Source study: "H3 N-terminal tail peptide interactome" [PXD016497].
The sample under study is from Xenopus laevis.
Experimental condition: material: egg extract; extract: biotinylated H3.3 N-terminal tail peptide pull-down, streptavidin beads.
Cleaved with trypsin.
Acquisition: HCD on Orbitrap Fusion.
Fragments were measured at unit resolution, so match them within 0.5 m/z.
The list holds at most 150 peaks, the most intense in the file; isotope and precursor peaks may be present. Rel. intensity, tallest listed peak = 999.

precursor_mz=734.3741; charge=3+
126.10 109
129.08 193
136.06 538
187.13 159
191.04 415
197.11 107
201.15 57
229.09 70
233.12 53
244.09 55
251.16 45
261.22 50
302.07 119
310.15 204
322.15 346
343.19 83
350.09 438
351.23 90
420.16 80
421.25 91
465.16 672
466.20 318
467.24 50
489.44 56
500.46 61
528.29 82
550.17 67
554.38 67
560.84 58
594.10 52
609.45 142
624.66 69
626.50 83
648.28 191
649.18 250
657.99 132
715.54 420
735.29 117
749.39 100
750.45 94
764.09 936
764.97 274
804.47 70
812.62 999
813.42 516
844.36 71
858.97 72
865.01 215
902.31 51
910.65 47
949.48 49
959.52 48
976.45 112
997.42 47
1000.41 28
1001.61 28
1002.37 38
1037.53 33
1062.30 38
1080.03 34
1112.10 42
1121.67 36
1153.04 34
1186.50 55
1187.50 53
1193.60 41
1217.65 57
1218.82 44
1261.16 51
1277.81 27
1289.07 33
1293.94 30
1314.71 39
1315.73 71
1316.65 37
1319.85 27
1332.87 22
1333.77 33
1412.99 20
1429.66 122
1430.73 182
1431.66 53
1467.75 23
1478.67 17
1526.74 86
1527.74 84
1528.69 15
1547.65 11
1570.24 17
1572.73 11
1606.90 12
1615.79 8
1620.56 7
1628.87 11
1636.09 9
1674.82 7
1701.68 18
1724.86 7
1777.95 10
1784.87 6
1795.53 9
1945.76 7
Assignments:
ion	m/z
y2 +YK	310.15
y5 +PLQ	648.28
y6 +T	749.39
y8²⁺ +HI	500.46
y12	1429.66
y12²⁺	715.54
y13 +P	1526.74
y13²⁺	764.09
y14²⁺ +P	812.62
b2 +YW	350.09
b3 +D	465.16
y1-H2O	129.08
y3-H2O	420.16
y3-NH3	421.25
y7-H2O	844.36
y11-H2O	1314.71
y11-H2O²⁺	657.99
b9-H2O²⁺	528.29
a2	322.15
Imm-Y	136.06
b2 isotope	351.23
y13 isotope	1527.74
Suggested sequence: YWDIPPPGFEHITPLQYK
Estimated confidence: 99%
Other contenders: none
PTMs: none
Chemical formula: C108H149N23O27
Calculated monoisotopic mass: 2200.0993 Da
Error: +0.5 ppm
Explained intensity: 52%
Bonds covered: 9 of 17
Neutral mass: 2200.100 Da
Residues the ladder does not order: Y1-W2, P7-E10, H11-I12, P14-Q16, Y17-K18